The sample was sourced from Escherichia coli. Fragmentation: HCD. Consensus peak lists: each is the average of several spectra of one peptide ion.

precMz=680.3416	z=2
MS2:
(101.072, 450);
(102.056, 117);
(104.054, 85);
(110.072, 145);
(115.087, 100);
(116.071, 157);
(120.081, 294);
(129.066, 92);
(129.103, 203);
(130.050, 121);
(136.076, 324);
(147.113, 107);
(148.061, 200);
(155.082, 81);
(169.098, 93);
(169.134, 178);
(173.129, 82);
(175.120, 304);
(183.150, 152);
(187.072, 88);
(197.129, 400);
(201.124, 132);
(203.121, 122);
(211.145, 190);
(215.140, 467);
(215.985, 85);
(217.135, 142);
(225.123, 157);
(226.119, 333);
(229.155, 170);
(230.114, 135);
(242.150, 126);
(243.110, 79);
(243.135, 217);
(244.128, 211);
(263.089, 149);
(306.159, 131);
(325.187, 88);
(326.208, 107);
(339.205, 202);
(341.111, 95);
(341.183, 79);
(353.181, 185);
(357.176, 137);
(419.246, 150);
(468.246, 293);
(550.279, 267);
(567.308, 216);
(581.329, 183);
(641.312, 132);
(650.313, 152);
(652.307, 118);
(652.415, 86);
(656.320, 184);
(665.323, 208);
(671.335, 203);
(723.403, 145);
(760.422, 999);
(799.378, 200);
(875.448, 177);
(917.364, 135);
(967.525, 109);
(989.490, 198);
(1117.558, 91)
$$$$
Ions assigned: 175.120 (y1 +R); 306.159 (y2 +M); 419.246 (y3 +L); 550.279 (y4 +M); 760.422 (y6 +PL); 875.448 (y7 +D); 989.490 (y8 +N); 1117.558 (y9 +Q); 243.135 (b2 +EL); 225.123 (b2-H2O); 353.181 (b3-H2O); 102.056 (a1); 215.140 (a2); 671.335 (prec-H2O++); 101.072 (Imm-Q); 104.054 (Imm-M)
What it could be:
#1 ELQNDPLMLMR [99%]
Modifications: none
Elemental formula: C57H98N16O18S2
Theoretical neutral mass: 1358.6686 Da
Share of listed intensity explained: 36%
Order not fixed by the main ion series: E1-L2, P6-L7